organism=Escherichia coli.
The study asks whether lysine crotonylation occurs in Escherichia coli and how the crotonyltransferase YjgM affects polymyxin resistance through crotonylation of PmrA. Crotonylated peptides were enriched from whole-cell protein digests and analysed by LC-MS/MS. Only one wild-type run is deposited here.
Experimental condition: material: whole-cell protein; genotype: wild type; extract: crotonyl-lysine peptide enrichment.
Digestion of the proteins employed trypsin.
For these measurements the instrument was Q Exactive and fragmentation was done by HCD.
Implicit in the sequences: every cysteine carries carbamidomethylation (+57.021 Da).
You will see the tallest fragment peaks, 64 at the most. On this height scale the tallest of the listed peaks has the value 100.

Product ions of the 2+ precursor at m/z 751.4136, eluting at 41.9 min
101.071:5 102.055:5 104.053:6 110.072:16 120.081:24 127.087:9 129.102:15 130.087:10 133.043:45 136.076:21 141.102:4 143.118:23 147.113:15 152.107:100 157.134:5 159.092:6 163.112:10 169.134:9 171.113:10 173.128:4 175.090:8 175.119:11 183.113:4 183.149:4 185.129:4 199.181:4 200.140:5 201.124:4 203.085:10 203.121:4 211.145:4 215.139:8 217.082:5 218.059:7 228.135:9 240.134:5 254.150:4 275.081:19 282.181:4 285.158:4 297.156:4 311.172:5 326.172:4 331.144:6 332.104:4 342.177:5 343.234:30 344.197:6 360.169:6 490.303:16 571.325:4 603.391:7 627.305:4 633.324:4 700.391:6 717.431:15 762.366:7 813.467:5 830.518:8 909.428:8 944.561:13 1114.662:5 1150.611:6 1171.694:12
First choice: GLCGGLNINLFK(cr)K (high, 99%)
PTMs: crotonylation on K12 | Formula: C68H112N18O18S | Calculated monoisotopic mass: 1500.8123 Da | Backbone bonds with an ion: 10 of 12 | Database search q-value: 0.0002
Interpreted peaks: 120.08 = F immonium | 129.10 = y(1)-H2O+ | 130.09 = y(1)-NH3+ | 133.04 = C(cam) immonium | 143.12 = a(2)+ | 147.11 = y(1)+ | 171.11 = b(2)+ | 228.14 = int GGL | 275.08 = int CGG | 285.16 = int GLN | 331.14 = b(3)+ | 342.18 = int NIN | 343.23 = y(2)+ | 490.30 = y(3)+ | 571.33 = int NLFK(cr) | 603.39 = y(4)+ | 717.43 = y(5)+ | 830.52 = y(6)+ | 944.56 = y(7)+ | 1114.66 = y(9)+ | 1171.69 = y(10)+